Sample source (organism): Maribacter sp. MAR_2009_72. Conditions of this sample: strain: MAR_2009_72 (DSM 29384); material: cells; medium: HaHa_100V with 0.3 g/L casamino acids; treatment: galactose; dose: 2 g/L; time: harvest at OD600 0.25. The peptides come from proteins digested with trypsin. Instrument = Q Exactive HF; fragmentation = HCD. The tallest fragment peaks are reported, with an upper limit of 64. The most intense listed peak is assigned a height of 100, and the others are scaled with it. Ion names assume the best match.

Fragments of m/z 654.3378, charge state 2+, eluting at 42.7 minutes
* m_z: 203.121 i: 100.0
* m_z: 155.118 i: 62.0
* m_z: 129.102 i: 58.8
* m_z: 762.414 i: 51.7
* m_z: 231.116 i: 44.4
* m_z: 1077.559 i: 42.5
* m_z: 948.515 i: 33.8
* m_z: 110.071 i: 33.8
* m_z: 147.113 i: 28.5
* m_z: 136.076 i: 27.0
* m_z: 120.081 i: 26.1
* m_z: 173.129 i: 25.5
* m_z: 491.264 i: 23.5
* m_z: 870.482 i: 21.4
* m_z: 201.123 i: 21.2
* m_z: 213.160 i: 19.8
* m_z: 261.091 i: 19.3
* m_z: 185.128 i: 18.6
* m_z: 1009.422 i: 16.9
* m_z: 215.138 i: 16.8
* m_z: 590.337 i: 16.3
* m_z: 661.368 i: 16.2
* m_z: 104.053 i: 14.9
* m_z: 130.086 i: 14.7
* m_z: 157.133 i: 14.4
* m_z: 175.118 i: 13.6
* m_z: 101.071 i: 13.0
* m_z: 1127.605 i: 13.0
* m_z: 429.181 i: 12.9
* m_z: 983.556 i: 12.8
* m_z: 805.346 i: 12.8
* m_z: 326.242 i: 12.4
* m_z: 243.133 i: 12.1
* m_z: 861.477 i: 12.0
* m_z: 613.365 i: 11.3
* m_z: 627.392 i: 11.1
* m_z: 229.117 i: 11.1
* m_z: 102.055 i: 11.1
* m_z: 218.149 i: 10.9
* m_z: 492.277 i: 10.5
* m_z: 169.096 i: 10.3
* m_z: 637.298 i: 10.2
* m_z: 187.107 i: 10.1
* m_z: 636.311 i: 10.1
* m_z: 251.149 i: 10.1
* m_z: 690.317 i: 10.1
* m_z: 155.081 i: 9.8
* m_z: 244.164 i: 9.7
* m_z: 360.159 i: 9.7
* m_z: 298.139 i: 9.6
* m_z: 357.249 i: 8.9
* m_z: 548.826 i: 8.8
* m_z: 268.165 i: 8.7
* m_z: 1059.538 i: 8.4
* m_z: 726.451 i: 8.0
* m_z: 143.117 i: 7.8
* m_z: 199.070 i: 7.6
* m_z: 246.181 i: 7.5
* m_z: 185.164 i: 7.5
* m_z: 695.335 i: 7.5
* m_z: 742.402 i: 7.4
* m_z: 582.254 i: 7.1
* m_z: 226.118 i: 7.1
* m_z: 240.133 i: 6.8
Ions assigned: 147.113 [y1+], 246.181 [y2+], 491.264 [y4+], 590.337 [y5+], 661.368 [y6+], 762.414 [y7+], 861.477 [y8+], 948.515 [y9+], 1077.559 [y10+], 231.116 [b2+], 360.159 [b3+], 129.102 [y1-H2O+], 130.086 [y1-NH3+], 429.181 [b4-H2O+], 203.121 [a2+], 102.055 [imm. E], 104.053 [imm. M]
Best match: VMESVTAVNMVK (99%)
PTMs: none | Molecular formula: C55H98N14O18S2 | Calculated mass: 1306.6625 Da | Precursor error: -1.1 ppm | Share of listed intensity explained: 43% | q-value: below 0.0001 | Order not shown by the fragments: V1-M2, N9-M10